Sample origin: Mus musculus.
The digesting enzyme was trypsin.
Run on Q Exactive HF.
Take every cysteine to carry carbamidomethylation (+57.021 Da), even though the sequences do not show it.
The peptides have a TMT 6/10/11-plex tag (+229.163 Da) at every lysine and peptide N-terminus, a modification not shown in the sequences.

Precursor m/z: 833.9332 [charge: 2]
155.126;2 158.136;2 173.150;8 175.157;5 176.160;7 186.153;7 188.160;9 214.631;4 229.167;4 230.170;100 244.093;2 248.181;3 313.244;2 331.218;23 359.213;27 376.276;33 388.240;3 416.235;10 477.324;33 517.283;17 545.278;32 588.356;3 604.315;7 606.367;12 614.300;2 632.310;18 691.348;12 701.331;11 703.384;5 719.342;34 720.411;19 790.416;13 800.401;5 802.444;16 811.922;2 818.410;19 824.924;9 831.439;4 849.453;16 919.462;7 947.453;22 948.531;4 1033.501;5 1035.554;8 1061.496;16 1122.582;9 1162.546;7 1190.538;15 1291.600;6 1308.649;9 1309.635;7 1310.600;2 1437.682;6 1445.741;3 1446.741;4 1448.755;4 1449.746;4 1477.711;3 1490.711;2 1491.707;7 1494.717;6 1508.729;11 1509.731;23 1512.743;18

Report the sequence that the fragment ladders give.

Precursor at m/z 833.9332 and 2+, hence neutral mass 1665.852 Da.

The y-ion series, read from the C-terminus, with a start of 19.018 (water plus a proton):
y1 376.276: +357.258 = K(+229.16)
y2 477.324: +101.048 = T
y3 606.367: +129.043 = E
y4 720.411: +114.044 = N
y5 849.453: +129.042 = E
y7 1035.554: +186.101 = a gap that may be S + V (this step gives no order)
y8 1122.582: +87.028 = S
y? 1308.649: +186.067 = a gap that may be W, or A + D, or E + G (this step gives no order)
MH+ exceeds the last y ion by 358.21, corresponding to E with the terminal +229.16

For the b series, read from the N-terminus and start from a proton (1.007):
b1 359.213: +358.206 = E with the terminal +229.16
b2 416.235: +57.022 = G
b3 545.278: +129.043 = E
b4 632.310: +87.032 = S
b5 719.342: +87.032 = S
b6 818.410: +99.068 = V
b7 947.453: +129.043 = E
b8 1061.496: +114.043 = N
b9 1190.538: +129.042 = E
Difference between MH+ less water and the last b ion: 458.31 = a gap that may be K(+229.16) + T (this step gives no order)

This spectrum was matched to EGESSVENETK, which has a computed mass of 1665.846 Da.

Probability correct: 0.99
Identified fragments: {"y1+ +K": 376.276, "y2+ +T": 477.324, "y3+ +E": 606.367, "y4+ +N": 720.411, "y5+ +E": 849.453, "y7+ +SV": 1035.554, "y8+ +S": 1122.582, "y10+ +GE": 1308.649, "b1+ +E": 359.213, "b2+ +G": 416.235, "b3+ +E": 545.278, "b4+ +S": 632.310, "b5+ +S": 719.342, "b6+ +V": 818.410, "b7+ +E": 947.453, "b8+ +N": 1061.496, "b9+ +E": 1190.538, "y3-H2O+": 588.356, "y4-NH3+": 703.384, "y5-H2O+": 831.439, "b4-H2O+": 614.300, "b5-H2O+": 701.331, "b6-H2O+": 800.401, "a1+": 331.218, "a2+": 388.240, "a3+": 517.283, "a4+": 604.315, "a5+": 691.348, "a6+": 790.416, "a7+": 919.462, "a8+": 1033.501, "a9+": 1162.546, "precursor-H2O++": 824.924, "int(EN)": 244.093, "cleaved tag": 230.170}